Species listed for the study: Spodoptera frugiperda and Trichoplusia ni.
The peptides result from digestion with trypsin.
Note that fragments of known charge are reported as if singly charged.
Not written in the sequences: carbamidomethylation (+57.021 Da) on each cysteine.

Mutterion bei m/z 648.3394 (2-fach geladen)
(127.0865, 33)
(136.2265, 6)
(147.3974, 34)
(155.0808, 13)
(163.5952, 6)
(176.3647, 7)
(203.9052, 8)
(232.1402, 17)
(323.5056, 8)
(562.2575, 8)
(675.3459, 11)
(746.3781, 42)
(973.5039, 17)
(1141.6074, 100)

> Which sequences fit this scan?
GPPANIALSQDGR, 0.99

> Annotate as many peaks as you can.
| m/z | ion |
|---|---|
| 127.0865 | a2+ |
| 155.0808 | b2+ |
| 232.1402 | y2+ |
| 562.2575 | y5+ |
| 675.3459 | y6+ |
| 746.3781 | y7+ |
| 973.5039 | y9+ |

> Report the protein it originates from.
Pupal cuticle protein (LOC118274730, A0A2H1V4M0, Spodoptera frugiperda), residues 23 to 35; it is shared, with other genes numbering 1.